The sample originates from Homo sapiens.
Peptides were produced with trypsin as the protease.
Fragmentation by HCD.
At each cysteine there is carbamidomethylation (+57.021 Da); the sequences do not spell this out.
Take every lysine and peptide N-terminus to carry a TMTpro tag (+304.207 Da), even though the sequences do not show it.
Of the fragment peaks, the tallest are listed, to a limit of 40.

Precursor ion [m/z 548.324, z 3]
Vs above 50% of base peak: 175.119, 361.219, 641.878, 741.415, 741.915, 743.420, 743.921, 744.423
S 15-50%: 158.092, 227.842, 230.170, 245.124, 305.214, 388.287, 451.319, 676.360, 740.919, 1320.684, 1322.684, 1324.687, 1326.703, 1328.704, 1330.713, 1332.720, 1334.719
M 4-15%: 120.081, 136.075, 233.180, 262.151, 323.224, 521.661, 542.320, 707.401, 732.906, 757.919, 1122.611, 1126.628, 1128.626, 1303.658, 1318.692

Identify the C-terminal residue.
Arginine, R.

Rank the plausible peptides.
TKESLDVSR
Certainty: very strong

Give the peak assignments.
y1-NH3 158.092
y1 175.119
y2-NH3 245.124
y2 262.151
tag ion 305.214
y3 361.219
p-H2O^3 542.320
b6^2 641.878
y6 676.360

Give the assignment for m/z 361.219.
Ion: y3. m/z: 361.219. Corresponds to the last 3 residues (VSR), charge 1+.